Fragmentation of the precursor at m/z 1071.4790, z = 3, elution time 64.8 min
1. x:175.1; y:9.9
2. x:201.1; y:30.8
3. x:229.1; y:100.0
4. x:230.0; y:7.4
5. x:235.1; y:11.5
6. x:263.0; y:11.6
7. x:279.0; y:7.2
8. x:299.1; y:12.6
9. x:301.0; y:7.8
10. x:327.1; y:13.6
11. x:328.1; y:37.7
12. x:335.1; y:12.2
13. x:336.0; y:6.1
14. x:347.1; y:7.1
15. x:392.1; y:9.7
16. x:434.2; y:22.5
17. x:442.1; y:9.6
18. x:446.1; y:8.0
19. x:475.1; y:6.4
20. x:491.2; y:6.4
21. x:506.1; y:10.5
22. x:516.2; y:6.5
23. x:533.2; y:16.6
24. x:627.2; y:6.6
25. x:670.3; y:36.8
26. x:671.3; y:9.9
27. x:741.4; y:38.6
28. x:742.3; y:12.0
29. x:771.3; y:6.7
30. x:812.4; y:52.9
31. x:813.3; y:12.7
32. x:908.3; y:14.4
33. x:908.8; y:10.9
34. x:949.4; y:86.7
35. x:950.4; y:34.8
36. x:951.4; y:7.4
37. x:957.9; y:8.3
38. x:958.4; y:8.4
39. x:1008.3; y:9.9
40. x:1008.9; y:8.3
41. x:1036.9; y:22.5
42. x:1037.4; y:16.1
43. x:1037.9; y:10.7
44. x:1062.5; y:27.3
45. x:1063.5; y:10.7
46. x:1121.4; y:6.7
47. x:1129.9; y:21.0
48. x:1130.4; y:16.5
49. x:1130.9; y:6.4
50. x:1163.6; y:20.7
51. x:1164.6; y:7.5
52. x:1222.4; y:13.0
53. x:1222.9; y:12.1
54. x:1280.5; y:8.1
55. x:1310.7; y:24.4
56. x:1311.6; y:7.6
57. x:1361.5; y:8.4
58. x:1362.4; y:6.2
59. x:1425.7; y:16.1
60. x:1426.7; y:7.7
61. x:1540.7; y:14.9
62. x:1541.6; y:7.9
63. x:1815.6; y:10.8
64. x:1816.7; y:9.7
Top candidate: VEVYYDGQWGTVC[Carbamidomethyl]DDDFTIHAAHVVC[Carbamidomethyl]R
Chance of being right: 99%
PTMs: carbamidomethylation on C13 and carbamidomethylation on C26
Monoisotopic mass: 3211.4128 Da
Intensity explained: 76%
Cleavages seen: 22 of 26
Order not shown by the fragments: V1-E2, Y5-D6, G7-Q8, C13-D14
Marked peaks:
1. x:175.1; y:9.9; assignment:y1
2. x:201.1; y:30.8; assignment:a2
3. x:229.1; y:100.0; assignment:b2
4. x:230.0; y:7.4; assignment:unassigned
5. x:235.1; y:11.5; assignment:unassigned
6. x:263.0; y:11.6; assignment:unassigned
7. x:279.0; y:7.2; assignment:unassigned
8. x:299.1; y:12.6; assignment:unassigned
9. x:301.0; y:7.8; assignment:unassigned
10. x:327.1; y:13.6; assignment:unassigned
11. x:328.1; y:37.7; assignment:b3
12. x:335.1; y:12.2; assignment:y2
13. x:336.0; y:6.1; assignment:unassigned
14. x:347.1; y:7.1; assignment:unassigned
15. x:392.1; y:9.7; assignment:unassigned
16. x:434.2; y:22.5; assignment:y3
17. x:442.1; y:9.6; assignment:unassigned
18. x:446.1; y:8.0; assignment:unassigned
19. x:475.1; y:6.4; assignment:y8^2+
20. x:491.2; y:6.4; assignment:b4
21. x:506.1; y:10.5; assignment:unassigned
22. x:516.2; y:6.5; assignment:y4-NH3
23. x:533.2; y:16.6; assignment:y4
24. x:627.2; y:6.6; assignment:unassigned
25. x:670.3; y:36.8; assignment:y5
26. x:671.3; y:9.9; assignment:y5 iso1
27. x:741.4; y:38.6; assignment:y6
28. x:742.3; y:12.0; assignment:y6 iso1
29. x:771.3; y:6.7; assignment:unassigned
30. x:812.4; y:52.9; assignment:y7
31. x:813.3; y:12.7; assignment:y7 iso1
32. x:908.3; y:14.4; assignment:unassigned
33. x:908.8; y:10.9; assignment:y15^2+
34. x:949.4; y:86.7; assignment:y8
35. x:950.4; y:34.8; assignment:y8 iso1
36. x:951.4; y:7.4; assignment:unassigned
37. x:957.9; y:8.3; assignment:unassigned
38. x:958.4; y:8.4; assignment:y16^2+
39. x:1008.3; y:9.9; assignment:y17^2+
40. x:1008.9; y:8.3; assignment:unassigned
41. x:1036.9; y:22.5; assignment:y18^2+
42. x:1037.4; y:16.1; assignment:unassigned
43. x:1037.9; y:10.7; assignment:unassigned
44. x:1062.5; y:27.3; assignment:y9
45. x:1063.5; y:10.7; assignment:y9 iso1
46. x:1121.4; y:6.7; assignment:unassigned
47. x:1129.9; y:21.0; assignment:y19^2+
48. x:1130.4; y:16.5; assignment:unassigned
49. x:1130.9; y:6.4; assignment:unassigned
50. x:1163.6; y:20.7; assignment:y10
51. x:1164.6; y:7.5; assignment:y10 iso1
52. x:1222.4; y:13.0; assignment:y21^2+
53. x:1222.9; y:12.1; assignment:unassigned
54. x:1280.5; y:8.1; assignment:b11-H2O or y22^2+
55. x:1310.7; y:24.4; assignment:y11
56. x:1311.6; y:7.6; assignment:y11 iso1
57. x:1361.5; y:8.4; assignment:y23^2+
58. x:1362.4; y:6.2; assignment:unassigned
59. x:1425.7; y:16.1; assignment:y12
60. x:1426.7; y:7.7; assignment:y12 iso1
61. x:1540.7; y:14.9; assignment:y13
62. x:1541.6; y:7.9; assignment:y13 iso1
63. x:1815.6; y:10.8; assignment:y15
64. x:1816.7; y:9.7; assignment:y15 iso1

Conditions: The enzyme used for digestion was trypsin. Fragmented using HCD. Fragment m/z values are accurate only to about 0.5.